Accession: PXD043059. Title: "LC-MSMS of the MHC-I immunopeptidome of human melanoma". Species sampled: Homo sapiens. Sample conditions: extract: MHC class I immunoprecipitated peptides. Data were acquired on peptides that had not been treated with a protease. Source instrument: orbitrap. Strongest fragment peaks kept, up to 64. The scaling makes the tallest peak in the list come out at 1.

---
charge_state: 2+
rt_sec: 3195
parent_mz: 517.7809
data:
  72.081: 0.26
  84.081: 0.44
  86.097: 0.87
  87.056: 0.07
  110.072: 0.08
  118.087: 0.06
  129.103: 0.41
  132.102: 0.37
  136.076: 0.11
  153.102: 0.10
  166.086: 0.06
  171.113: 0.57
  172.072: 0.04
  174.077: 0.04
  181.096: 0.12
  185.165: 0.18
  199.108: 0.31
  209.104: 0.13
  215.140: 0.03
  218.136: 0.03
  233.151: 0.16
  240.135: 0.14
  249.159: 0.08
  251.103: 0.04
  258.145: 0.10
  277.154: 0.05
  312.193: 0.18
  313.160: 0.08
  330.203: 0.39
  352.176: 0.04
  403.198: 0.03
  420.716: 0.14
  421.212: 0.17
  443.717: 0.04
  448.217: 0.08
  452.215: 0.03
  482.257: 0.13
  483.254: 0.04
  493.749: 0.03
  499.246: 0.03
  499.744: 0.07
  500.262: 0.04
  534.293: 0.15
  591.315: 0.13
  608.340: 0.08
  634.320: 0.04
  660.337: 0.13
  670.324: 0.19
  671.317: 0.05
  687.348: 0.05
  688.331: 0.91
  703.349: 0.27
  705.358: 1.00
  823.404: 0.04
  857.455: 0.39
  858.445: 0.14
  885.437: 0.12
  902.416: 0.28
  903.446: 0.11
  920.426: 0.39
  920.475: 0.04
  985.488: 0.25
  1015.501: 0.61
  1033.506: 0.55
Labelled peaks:
K-NH3 immonium	84.081
L/I immonium	86.097
N immonium	87.056
y1	132.102
Y immonium	136.076
int LG	171.113
int GN	172.072
int PT-H2O	181.096
int PT	199.108
y2-H2O	215.140
y2	233.151
b2-H2O	240.135
int YL-CO	249.159
b2	258.145
int YL	277.154
y3-H2O	312.193
y3	330.203
b3-H2O	403.198
b3	421.212
b8-NH3++	443.717
int YLGN	448.217
y5-H2O	483.254
b4	534.293
b5	591.315
b6-H2O	687.348
b6-NH3	688.331
b6	705.358
Peptide: KEYLGNPTI - secure, 99%
Mods: none; Elemental formula: C47H75N11O15; Explained intensity: 54%; Bonds covered: 7 of 8; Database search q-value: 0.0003; Source protein: Nesprin-1 (SYNE1, Q8NF91); Order not fixed by the main ion series: K1-E2